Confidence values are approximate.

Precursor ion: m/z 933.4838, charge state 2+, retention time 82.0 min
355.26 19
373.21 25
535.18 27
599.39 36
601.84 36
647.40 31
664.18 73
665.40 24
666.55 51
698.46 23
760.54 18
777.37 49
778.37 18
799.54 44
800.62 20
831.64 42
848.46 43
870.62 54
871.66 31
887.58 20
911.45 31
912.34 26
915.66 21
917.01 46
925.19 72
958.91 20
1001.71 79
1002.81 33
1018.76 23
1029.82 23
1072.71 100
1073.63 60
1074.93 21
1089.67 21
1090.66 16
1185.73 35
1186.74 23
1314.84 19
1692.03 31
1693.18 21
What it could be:
* [+57.0215]-FSNEEIAMATVTALRR | 40%
Assigned peaks: 887.58 [y8], 1018.76 [y9 +M], 1089.67 [y10 +A], 601.84 [y11^2+ +I], 666.55 [y12^2+ +E], 831.64 [y15^2+ +SNE], 535.18 [b4], 664.18 [b5 +E], 777.37 [b6 +I], 848.46 [b7 +A], 1692.03 [b15], 698.46 [y6-17], 1314.84 [y12-17], 647.40 [b5-17], 760.54 [b6-17], 778.37 [b6 13C], 1090.66 [y10 13C], 1693.18 [b15 13C]

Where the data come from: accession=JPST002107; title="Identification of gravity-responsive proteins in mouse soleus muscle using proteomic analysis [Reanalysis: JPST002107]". The specimen is from Mus musculus. The peptides come from proteins digested with trypsin. Fragmentation by CID; spectra measured on LTQ Orbitrap Elite. Fragments were measured at unit resolution, so match them within 0.5 m/z.